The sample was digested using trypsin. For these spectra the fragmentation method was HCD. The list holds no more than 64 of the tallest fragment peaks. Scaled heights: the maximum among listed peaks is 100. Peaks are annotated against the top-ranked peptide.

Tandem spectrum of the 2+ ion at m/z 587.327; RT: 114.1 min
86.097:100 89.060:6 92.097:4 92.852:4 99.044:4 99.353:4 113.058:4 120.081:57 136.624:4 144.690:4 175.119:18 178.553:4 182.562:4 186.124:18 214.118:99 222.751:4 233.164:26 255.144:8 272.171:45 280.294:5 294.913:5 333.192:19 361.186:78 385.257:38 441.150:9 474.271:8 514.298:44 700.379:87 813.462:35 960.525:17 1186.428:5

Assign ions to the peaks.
{"175.119": "y_1", "272.171": "y_2", "385.257": "y_3", "514.298": "y_4", "700.379": "y_5", "813.462": "y_6", "960.525": "y_7", "214.118": "b_2", "361.186": "b_3", "474.271": "b_4", "255.144": "y_2-NH3", "186.124": "a_2", "333.192": "a_3", "86.097": "imm. L/I", "120.081": "imm. F"}

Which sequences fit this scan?
[Carbamyl]-GIFLWEIPR, very high

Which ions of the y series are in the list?
y1, y2, y3, y4, y5, y6 and y7.

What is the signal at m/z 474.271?
m/z 474.271 is assigned as b_4, that is, the first 4 residues (GIFL), charge 1+.

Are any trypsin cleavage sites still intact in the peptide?
No.